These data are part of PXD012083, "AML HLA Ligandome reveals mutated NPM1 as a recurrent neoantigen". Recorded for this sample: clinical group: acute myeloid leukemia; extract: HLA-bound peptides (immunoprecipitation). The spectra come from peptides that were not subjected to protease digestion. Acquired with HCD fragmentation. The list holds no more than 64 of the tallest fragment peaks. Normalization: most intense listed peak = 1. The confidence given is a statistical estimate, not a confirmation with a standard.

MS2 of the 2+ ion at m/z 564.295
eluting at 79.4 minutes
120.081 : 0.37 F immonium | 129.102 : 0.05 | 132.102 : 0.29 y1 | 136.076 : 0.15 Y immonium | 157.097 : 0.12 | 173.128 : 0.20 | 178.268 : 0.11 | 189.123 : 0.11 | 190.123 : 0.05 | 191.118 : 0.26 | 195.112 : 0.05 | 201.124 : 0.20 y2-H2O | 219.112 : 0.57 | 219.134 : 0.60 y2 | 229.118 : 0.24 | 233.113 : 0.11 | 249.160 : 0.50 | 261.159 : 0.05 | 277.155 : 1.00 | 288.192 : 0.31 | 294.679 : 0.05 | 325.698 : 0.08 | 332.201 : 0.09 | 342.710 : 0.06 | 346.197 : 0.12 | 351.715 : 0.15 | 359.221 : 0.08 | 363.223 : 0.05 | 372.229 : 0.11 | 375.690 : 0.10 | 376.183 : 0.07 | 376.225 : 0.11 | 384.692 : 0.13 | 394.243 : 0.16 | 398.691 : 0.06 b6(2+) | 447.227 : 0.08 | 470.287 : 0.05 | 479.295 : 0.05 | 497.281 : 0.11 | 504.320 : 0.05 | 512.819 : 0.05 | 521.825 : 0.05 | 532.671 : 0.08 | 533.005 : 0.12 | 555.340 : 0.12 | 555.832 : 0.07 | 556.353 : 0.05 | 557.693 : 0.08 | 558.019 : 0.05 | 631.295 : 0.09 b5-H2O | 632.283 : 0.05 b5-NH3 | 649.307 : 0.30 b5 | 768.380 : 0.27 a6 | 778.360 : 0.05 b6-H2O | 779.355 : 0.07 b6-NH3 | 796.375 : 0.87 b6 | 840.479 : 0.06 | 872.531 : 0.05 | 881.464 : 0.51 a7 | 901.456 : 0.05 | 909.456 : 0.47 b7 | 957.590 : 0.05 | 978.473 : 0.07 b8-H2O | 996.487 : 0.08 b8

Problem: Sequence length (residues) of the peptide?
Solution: Length: 9 residues.

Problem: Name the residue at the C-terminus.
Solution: L/I (leucine or isoleucine).

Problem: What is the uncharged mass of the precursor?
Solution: 1126.575 Da, from (m/z − 1.00728) × 2.

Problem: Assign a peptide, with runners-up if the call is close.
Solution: QRYNSFISL
Posterior probability: 0.98
Competing matches: none

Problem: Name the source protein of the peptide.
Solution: cAMP-dependent protein kinase type I-beta regulatory subunit (PRKAR1B, P31321), residues 371 to 379.